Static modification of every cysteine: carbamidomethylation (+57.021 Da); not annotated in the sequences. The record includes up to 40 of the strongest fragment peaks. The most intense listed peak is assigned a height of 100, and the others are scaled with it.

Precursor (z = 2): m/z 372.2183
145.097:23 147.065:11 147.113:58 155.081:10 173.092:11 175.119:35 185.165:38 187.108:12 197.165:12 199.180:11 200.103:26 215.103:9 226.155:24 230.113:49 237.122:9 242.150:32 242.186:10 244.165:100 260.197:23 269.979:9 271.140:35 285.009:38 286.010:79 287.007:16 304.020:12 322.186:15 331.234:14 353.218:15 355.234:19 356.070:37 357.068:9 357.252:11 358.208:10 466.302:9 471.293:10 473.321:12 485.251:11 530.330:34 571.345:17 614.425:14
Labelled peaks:
- y1, 147.11
- y2, 244.17
- y3, 357.25
- y5, 571.35
- b2, 173.09
- y2-H2O, 226.16
- b2-H2O, 155.08
- a2, 145.10
Possible sequences:
1. ATDVLPK - strong, 95%
Calculated mass: 742.4225 Da | Precursor mass error: -0.6 ppm | Share of listed intensity explained: 27% | Bonds covered: 4 of 6 | From protein: Heat shock protein 75 kDa, mitochondrial (TRAP1, A0A9L0RFV7) | Position in protein: 416-422 | Organism: Equus caballus | Observed mass: 742.422 Da

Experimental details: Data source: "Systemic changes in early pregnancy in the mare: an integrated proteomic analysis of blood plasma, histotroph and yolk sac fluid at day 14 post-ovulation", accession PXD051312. Organism(s): Equus caballus. The protease used was trypsin. The method of fragmentation was HCD.